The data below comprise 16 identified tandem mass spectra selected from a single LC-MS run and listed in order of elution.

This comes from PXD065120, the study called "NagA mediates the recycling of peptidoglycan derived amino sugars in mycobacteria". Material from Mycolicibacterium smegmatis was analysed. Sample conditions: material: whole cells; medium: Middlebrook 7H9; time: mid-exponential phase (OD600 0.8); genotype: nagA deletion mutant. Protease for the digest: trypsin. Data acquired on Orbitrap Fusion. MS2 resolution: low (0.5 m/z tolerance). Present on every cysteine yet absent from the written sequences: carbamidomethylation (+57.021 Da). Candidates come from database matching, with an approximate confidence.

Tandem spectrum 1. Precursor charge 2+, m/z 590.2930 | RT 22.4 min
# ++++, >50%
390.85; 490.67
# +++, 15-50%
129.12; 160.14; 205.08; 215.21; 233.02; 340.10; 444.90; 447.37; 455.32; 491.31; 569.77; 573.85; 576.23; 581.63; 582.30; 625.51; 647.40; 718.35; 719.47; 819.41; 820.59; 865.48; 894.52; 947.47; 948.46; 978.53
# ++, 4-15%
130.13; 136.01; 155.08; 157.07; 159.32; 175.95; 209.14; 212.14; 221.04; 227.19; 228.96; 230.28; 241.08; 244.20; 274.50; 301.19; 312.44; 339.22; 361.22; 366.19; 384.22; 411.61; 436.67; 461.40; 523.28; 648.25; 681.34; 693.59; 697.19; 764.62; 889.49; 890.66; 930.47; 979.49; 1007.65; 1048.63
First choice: MTGATAASTAAAR (very high)
Bond coverage: 6 of 12 | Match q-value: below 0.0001 | Residues whose order the peaks leave open: G3-A4, S8-R13
Assignments: y_1-H2O 157.07; a_2 205.08; b_2 233.02; b_4 361.22; y_6 576.23; y_7 647.40; y_7 M+1 648.25; y_8 718.35; y_8 M+1 719.47; y_9 819.41; y_9 M+1 820.59; y_11-NH3 930.47; y_11 947.47; y_11 M+1 948.46; y_12 1048.63

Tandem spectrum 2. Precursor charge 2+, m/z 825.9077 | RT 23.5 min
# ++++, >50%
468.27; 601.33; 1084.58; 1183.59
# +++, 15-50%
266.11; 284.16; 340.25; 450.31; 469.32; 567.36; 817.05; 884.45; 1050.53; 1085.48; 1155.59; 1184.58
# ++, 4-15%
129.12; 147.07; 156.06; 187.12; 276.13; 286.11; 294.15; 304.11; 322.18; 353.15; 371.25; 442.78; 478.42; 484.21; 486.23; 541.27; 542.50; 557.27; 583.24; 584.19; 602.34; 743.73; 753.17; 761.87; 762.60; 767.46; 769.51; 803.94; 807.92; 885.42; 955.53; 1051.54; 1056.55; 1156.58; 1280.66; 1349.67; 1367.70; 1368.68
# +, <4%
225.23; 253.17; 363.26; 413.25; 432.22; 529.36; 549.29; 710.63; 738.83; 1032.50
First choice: TLRDDPADAEVPSHK (very high)
Bond coverage: 9 of 14 | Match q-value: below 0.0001 | Residues whose order the peaks leave open: T1-D4, P6-A7, P12-S13
Assignments: y_1-H2O 129.12; y_1 147.07; a_2 187.12; y_2-H2O 266.11; y_2 284.16; y_3 or b_3 371.25; b_8++ 442.78; y_4-H2O 450.31; y_4 468.27; b_9++ 478.42; b_4 486.23; y_5-H2O 549.29; y_5 567.36; b_5-H2O or y_11++ 583.24; b_5 601.33; b_5 M+1 602.34; b_14++ 753.17; y_7 767.46; b_7 769.51; p-H2O++ 817.05; b_8 884.45; b_8 M+1 885.42; b_9 955.53; y_10-H2O 1032.50; y_10 1050.53; y_10 M+1 1051.54; a_10 1056.55; b_10 1084.58; b_10 M+1 1085.48; a_11 1155.59; b_11 1183.59; b_11 M+1 1184.58; b_13-H2O 1349.67; b_13 1367.70; b_13 M+1 1368.68

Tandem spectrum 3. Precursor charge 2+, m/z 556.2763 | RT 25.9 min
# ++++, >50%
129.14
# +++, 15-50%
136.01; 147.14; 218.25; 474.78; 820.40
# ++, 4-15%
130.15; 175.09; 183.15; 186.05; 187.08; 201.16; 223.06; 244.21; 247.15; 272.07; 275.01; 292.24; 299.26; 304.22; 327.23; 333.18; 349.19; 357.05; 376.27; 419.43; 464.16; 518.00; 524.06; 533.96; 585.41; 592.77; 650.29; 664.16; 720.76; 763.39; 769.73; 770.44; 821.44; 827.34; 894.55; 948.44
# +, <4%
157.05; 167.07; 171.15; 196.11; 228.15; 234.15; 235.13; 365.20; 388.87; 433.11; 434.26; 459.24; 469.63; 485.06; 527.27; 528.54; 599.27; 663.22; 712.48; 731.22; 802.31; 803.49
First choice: YKGLGEMDAK (very high)
Bond coverage: 8 of 9 | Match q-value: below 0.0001 | Residues whose order the peaks leave open: G5-E6
Assignments: y_1-H2O 129.14; y_1 147.14; y_2-NH3 201.16; y_2 218.25; b_2 292.24; y_3 333.18; b_3 349.19; y_4 464.16; y_9++ 474.78; y_6 650.29; y_7 763.39; y_8-H2O 802.31; y_8 820.40; y_8 M+1 821.44; b_8 894.55

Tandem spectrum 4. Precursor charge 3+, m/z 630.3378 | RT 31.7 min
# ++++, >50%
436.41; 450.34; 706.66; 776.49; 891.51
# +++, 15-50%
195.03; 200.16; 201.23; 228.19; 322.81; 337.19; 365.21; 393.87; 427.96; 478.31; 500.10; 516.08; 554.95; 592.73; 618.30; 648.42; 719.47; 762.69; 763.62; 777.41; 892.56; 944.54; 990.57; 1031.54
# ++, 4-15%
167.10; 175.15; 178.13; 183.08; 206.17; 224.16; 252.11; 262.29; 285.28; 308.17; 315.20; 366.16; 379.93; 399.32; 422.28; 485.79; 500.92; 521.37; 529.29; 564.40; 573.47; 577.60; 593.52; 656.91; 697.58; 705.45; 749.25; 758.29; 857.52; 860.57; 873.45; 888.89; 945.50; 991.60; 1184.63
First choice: LGGHIVQGHVDGTGSVISR (very high)
Bond coverage: 13 of 18 | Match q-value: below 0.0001 | Residues whose order the peaks leave open: L1-G3, G14-I17
Assignments: y_1 175.15; b_4++ 183.08; a_3 200.16; b_3 228.19; y_2 262.29; b_4 365.21; b_4 M+1 366.16; b_9++ 450.34; b_5 478.31; b_10++ 500.10; y_16+++ 554.95; y_11++ 564.40; y_12++ or y_18+++ 592.73; y_6 618.30; y_13++ 656.91; y_14-H2O++ 697.58; b_7 705.45; y_14++ 706.66; y_7 719.47; y_8 776.49; y_8 M+1 777.41; y_9-H2O 873.45; y_9 891.51; y_9 M+1 892.56; y_10 990.57; y_10 M+1 991.60; y_12 1184.63

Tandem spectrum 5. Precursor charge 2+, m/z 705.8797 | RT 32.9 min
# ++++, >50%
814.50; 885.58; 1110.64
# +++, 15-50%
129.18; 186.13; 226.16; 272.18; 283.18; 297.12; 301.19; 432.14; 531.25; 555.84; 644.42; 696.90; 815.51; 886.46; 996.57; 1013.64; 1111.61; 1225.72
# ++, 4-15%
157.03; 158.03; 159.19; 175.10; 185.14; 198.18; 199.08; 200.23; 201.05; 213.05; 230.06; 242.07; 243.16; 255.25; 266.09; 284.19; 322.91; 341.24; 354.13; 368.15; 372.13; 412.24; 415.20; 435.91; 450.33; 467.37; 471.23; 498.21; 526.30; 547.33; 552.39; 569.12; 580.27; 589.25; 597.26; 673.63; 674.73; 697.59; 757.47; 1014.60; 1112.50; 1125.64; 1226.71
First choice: GKDPQAGLIVCPR (very high)
Bond coverage: 11 of 12 | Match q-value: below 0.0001 | Residues whose order the peaks leave open: G1-K2
Assignments: y_1 175.10; b_2 186.13; y_2-NH3 255.25; y_2 272.18; b_3-H2O 283.18; b_3 301.19; y_3-NH3 415.20; y_3 432.14; a_5 498.21; b_5 526.30; y_4 531.25; y_10++ 555.84; b_6-NH3 580.27; b_6 597.26; y_5 644.42; p-H2O++ 696.90; y_6 757.47; y_7 814.50; y_7 M+1 815.51; y_8 885.58; y_8 M+1 886.46; y_9-NH3 996.57; y_9 1013.64; y_9 M+1 1014.60; y_10 1110.64; y_10 M+1 1111.61; y_11 1225.72; y_11 M+1 1226.71

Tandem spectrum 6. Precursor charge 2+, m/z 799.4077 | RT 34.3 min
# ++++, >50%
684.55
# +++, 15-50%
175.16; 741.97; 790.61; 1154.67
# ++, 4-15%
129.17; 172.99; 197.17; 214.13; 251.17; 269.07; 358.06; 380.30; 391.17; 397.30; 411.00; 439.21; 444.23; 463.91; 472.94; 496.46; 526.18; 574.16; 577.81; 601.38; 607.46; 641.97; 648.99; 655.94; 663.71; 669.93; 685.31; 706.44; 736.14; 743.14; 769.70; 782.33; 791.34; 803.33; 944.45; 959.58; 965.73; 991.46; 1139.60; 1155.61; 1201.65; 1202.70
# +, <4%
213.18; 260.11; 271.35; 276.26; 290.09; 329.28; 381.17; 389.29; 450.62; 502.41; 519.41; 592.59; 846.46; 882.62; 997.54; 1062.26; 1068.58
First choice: DDGRPLHAEVGYIR (very high)
Bond coverage: 7 of 13 | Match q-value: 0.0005 | Residues whose order the peaks leave open: G3-R4, P5-L6, A8-E9, V10-I13
Assignments: y_1 175.16; b_2-H2O 213.18; a_3 260.11; b_4 444.23; b_9++ 496.46; y_10++ 577.81; y_5 607.46; y_12++ 684.55; y_13++ 741.97; p-H2O++ 790.61; b_7 791.34; y_8 944.45; b_9 991.46; y_10 1154.67; y_10 M+1 1155.61

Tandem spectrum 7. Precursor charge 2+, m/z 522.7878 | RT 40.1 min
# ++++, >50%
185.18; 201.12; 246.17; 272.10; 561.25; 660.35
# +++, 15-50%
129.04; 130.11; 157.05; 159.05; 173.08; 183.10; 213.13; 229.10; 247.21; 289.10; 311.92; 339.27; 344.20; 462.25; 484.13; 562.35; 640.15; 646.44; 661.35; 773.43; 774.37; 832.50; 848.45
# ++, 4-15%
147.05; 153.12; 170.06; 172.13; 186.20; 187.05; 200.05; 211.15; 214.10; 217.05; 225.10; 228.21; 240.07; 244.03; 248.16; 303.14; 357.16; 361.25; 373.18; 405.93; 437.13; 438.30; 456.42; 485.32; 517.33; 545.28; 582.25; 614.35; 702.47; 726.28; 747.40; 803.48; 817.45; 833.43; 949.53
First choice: GDVLVVTDAR (very high)
Bond coverage: 7 of 9 | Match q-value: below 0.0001 | Residues whose order the peaks leave open: G1-D2, A9-R10
Assignments: y_1-H2O 157.05; b_2 173.08; y_2-NH3 229.10; a_3 244.03; y_2 246.17; b_3 272.10; a_4 357.16; y_3 361.25; y_4 462.25; y_5 561.25; y_5 M+1 562.35; y_6 660.35; y_7 773.43; y_7 M+1 774.37

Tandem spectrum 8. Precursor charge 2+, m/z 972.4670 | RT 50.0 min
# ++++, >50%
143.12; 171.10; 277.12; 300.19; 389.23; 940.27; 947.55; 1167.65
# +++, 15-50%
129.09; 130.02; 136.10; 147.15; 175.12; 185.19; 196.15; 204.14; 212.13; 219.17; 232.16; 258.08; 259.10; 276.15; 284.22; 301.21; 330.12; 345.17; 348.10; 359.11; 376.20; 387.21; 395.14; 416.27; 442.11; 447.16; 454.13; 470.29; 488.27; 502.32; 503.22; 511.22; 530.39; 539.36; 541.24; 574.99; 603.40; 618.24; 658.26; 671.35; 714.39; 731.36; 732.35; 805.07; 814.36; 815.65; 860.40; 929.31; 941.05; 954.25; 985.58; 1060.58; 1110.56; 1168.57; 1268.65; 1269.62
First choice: AVEM[+15.9949]AGTTGYSEQTLLEK (very high)
Bond coverage: 14 of 17 | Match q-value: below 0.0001 | Residues whose order the peaks leave open: A1-V2, A5-T7
Assignments: y_1-H2O 129.09; imm(Y) 136.10; a_2 143.12; y_1 147.15; b_2 171.10; y_2-NH3 259.10; y_2 276.15; b_3 300.19; y_3 389.23; b_4 447.16; y_4 502.32; y_5 603.40; b_7-H2O 658.26; y_6 731.36; y_7 860.40; y_8 947.55; y_9 1110.56; y_10 1167.65; y_10 M+1 1168.57; y_11 1268.65; y_11 M+1 1269.62

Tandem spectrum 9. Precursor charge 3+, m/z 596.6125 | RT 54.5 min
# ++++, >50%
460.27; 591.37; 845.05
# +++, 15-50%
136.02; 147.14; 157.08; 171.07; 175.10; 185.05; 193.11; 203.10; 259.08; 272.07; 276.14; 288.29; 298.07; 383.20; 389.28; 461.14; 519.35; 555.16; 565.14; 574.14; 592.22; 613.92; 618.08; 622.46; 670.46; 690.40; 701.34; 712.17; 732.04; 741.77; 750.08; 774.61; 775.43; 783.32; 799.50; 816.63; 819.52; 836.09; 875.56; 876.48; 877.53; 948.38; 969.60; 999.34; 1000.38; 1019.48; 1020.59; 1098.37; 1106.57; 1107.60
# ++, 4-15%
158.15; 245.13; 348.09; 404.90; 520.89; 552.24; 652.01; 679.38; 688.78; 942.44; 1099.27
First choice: VGDDGTHSAEEVMALTR (very high)
Bond coverage: 15 of 16 | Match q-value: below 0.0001 | Residues whose order the peaks leave open: G5-T6
Assignments: b_2 157.08; y_1 175.10; y_2-NH3 259.08; b_3 272.07; y_2 276.14; y_3 389.28; y_4 460.27; y_4 M+1 461.14; y_5 591.37; y_5 M+1 592.22; y_11++ 622.46; y_6 690.40; y_13++ 701.34; y_15++ 816.63; y_7 819.52; y_16++ 845.05; y_8 948.38; y_9 1019.48; y_9 M+1 1020.59; b_11 1098.37; b_11 M+1 1099.27; y_10 1106.57; y_10 M+1 1107.60

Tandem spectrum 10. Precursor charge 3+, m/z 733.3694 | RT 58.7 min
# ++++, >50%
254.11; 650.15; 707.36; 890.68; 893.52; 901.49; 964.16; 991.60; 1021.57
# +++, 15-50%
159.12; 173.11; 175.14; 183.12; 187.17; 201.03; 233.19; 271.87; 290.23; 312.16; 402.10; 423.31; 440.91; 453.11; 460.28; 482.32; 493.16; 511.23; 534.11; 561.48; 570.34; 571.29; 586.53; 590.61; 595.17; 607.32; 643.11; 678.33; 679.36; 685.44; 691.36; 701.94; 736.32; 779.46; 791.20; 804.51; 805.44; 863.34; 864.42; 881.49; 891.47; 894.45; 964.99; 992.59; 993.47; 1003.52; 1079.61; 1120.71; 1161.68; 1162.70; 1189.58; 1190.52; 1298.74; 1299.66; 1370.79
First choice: ASLFGDTHAHGIQGVHFFTR (very high)
Bond coverage: 13 of 19 | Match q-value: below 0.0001 | Residues whose order the peaks leave open: A1-S2, G5-D6, T7-H8, G11-I12, G14-V15, F18-T19
Assignments: b_2 159.12; y_1 175.14; b_3-H2O 254.11; y_3 423.31; y_4 570.34; y_17+++ 643.11; y_11++ 650.15; y_12++ 685.44; y_5 707.36; y_14++ 804.51; y_7 863.34; y_16-H2O++ 881.49; y_16++ 890.68; y_17++ 964.16; y_8 991.60; b_19-H2O++ 1003.52; y_10 1161.68; b_12-H2O 1189.58; b_12-H2O M+1 1190.52; y_11 1298.74; y_11 M+1 1299.66

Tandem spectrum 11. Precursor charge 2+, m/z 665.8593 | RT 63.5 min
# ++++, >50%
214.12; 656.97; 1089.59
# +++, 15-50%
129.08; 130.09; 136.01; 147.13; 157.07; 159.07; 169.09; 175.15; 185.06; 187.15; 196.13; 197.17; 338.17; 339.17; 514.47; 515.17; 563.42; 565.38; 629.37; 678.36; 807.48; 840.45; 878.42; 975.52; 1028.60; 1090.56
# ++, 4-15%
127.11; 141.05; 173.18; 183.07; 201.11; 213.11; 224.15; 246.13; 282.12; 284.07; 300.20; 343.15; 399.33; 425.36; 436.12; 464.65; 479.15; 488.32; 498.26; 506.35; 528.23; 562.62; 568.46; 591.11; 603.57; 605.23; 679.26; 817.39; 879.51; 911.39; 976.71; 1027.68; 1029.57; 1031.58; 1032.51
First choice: QIGGPAEITAFAR (very high)
Bond coverage: 9 of 12 | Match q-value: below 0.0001 | Residues whose order the peaks leave open: Q1-I2, T9-F11
Assignments: y_1-H2O 157.07; y_1 175.15; a_2 214.12; b_2-H2O 224.15; y_2 246.13; b_3-NH3 282.12; b_4-H2O 338.17; b_4-NH3 339.17; a_5 425.36; y_9++ 488.32; b_6-H2O 506.35; y_5 565.38; p-H2O++ 656.97; y_6 678.36; y_6 M+1 679.26; y_7 807.48; y_8 878.42; y_8 M+1 879.51; y_9 975.52; y_9 M+1 976.71; y_10 1032.51; y_11 1089.59; y_11 M+1 1090.56

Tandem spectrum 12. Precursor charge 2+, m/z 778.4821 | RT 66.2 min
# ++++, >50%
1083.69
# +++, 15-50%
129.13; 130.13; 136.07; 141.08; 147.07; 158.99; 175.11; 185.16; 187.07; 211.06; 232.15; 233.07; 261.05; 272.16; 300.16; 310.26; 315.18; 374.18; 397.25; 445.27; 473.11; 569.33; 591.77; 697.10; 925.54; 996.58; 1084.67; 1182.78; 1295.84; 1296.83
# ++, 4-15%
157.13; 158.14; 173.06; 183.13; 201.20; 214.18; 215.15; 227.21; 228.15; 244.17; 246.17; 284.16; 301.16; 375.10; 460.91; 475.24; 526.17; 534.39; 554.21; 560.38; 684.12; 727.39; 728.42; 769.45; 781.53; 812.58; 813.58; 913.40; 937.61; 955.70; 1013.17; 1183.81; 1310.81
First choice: YPLVSAISRPLIVK (very high)
Bond coverage: 10 of 13 | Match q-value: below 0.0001 | Residues whose order the peaks leave open: S8-R9, P10-I12
Assignments: y_1-H2O 129.13; y_1-NH3 130.13; y_1 147.07; y_2-H2O 228.15; a_2 233.07; y_2 246.17; b_2 261.05; b_3 374.18; a_4 445.27; b_4 473.11; b_5 560.38; y_5 569.33; y_13++ 697.10; p-H2O++ 769.45; y_7 812.58; y_8 925.54; y_9 996.58; y_10 1083.69; y_11 1182.78; y_11 M+1 1183.81; y_12 1295.84; y_12 M+1 1296.83; b_12 1310.81

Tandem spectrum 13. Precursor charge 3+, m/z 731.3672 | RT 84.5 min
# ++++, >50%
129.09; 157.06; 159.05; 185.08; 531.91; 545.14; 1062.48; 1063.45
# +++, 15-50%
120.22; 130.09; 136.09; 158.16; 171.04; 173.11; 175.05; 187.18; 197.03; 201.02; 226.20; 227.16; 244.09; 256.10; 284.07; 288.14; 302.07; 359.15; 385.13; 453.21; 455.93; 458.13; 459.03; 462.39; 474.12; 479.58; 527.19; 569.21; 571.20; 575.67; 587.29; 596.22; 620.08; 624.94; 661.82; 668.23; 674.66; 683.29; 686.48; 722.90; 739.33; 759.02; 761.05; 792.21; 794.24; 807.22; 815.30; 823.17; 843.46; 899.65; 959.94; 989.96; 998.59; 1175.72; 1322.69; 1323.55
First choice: IADGETALVFLGGEESHAFTK (high)
Bond coverage: 7 of 20 | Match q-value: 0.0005 | Residues whose order the peaks leave open: I1-A2, D3-T6, A7-V9, G12-S16, H17-A18, F19-K21
Assignments: imm(F) 120.22; y_1-H2O 129.09; a_2 157.06; b_2 185.08; y_5++ 302.07; y_10++ 531.91; b_6 587.29; y_12++ 661.82; b_18++ 899.65; y_10 1062.48; y_10 M+1 1063.45; y_11 1175.72; y_12 1322.69; y_12 M+1 1323.55

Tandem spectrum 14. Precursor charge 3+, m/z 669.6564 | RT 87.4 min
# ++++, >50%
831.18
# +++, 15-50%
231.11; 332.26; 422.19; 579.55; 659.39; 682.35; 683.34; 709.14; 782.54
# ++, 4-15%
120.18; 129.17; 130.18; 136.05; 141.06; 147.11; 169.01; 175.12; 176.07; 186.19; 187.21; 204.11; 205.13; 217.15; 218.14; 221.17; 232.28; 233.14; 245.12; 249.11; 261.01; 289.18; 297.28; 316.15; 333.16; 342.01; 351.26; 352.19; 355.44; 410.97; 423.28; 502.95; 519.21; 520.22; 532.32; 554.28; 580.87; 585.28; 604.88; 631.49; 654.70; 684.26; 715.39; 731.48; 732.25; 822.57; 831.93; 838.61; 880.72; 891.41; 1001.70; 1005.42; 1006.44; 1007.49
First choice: QGFGFYHANFGVPYAFGK (very high)
Bond coverage: 5 of 17 | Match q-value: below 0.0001 | Residues whose order the peaks leave open: Q1-V12, P13-Y14
Assignments: imm(F) 120.18; y_1-H2O 129.17; imm(Y) 136.05; y_1 147.11; b_2-NH3 169.01; y_3++ 176.07; y_2 204.11; b_3-NH3 316.15; y_3 351.26; y_4 422.19; b_9-H2O++ 502.95; b_5-H2O 519.21; b_11-H2O++ 604.88; y_6 682.35; y_6 M+1 683.34; b_8-NH3 891.41; b_9-NH3 1005.42; b_9-NH3 M+1 1006.44

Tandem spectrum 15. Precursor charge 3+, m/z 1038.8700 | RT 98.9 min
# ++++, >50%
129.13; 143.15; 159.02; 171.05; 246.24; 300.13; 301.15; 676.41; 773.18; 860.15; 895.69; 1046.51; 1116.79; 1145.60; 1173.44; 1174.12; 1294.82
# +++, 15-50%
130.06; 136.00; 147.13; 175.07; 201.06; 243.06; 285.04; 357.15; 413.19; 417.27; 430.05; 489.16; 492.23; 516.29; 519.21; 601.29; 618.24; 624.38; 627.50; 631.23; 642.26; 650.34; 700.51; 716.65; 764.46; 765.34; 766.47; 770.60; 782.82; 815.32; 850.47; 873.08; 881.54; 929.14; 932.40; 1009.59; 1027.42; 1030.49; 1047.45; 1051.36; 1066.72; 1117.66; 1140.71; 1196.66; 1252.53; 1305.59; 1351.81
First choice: VAELDNQLTDLLAPRDPHDADDIVLEVK (high)
Bond coverage: 11 of 27 | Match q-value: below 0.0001 | Residues whose order the peaks leave open: V1-A2, D5-N6, L8-L12, P14-D21, I23-E26
Assignments: y_1-H2O 129.13; a_2 143.15; y_1 147.13; b_2 171.05; y_2 246.24; b_3 300.13; b_4 413.19; b_6 642.26; y_6 700.51; y_7 815.32; y_15++ 860.15; y_16++ 895.69; y_20++ or y_10 1116.79; y_21++ 1173.44; y_24++ 1351.81

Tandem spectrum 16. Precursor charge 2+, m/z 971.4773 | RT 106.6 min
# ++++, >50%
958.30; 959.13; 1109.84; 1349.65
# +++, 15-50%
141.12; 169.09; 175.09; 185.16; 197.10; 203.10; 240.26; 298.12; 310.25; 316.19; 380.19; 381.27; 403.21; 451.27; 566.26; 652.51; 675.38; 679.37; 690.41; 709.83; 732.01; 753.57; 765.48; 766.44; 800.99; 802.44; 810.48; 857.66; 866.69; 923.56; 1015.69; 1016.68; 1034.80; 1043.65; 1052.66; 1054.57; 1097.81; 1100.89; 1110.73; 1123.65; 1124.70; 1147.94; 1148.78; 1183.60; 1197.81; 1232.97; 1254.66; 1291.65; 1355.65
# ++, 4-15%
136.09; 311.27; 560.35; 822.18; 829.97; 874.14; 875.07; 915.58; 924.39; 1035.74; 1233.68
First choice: STVDLATAEEM[+15.9949]VLDYIR (high)
Bond coverage: 9 of 16 | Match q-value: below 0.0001 | Residues whose order the peaks leave open: S1-D4, L5-A6, E10-V12, Y15-I16
Assignments: imm(Y) 136.09; y_1 175.09; b_4 403.21; y_3 451.27; y_4 566.26; y_5 679.37; y_8 1054.57; y_9 1183.60; y_10 1254.66; y_11 1355.65